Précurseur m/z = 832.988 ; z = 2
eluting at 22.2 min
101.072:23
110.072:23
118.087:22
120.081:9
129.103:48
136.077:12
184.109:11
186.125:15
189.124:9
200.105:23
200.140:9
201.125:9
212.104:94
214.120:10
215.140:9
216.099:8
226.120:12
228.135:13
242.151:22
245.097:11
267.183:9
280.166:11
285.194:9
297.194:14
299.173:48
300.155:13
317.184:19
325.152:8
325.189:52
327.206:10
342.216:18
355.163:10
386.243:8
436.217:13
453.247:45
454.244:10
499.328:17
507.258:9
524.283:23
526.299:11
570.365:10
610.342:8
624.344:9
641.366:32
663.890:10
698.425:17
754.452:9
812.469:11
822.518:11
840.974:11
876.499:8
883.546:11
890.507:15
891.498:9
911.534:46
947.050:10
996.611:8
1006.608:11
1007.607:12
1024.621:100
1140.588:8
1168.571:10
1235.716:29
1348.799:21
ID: GKVTIAQGGVLPNIQAV (high, 99%)
Calculated monoisotopic mass: 1663.9621 Da | Share of listed intensity explained: 56% | Observed mass: 1663.961 Da
Explained peaks: {"immonium Q": 101.07, "y1": 118.09, "b2": 186.13, "y2": 189.12, "int(GGV)": 214.12, "b3-H2O": 267.18, "b3": 285.19, "y3-H2O": 299.17, "y3-NH3": 300.16, "y3": 317.18, "int(LPN)": 325.19, "int(GGVL)": 327.21, "b4": 386.24, "int(PNIQ)": 453.25, "int(PNIQ) M+1": 454.24, "b5": 499.33, "int(PNIQA)": 524.28, "b6": 570.37, "y6-NH3": 624.34, "y6": 641.37, "b7": 698.43, "y7": 754.45, "b9": 812.47, "a10": 883.55, "b10": 911.53, "b11-H2O": 1006.61, "b11-H2O M+1": 1007.61, "b11": 1024.62, "b13": 1235.72, "b14": 1348.80}

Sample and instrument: Species of origin: Homo sapiens. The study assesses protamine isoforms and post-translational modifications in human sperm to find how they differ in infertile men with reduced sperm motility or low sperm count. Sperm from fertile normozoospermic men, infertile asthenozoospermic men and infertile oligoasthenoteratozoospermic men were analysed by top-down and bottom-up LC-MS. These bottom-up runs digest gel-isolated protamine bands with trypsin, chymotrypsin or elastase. The sample: material: sperm; extract: acid-extracted protamines, gel bands of protamine 1 and 2. Proteins were digested with chymotrypsin. The spectra were recorded on Orbitrap Fusion Lumos.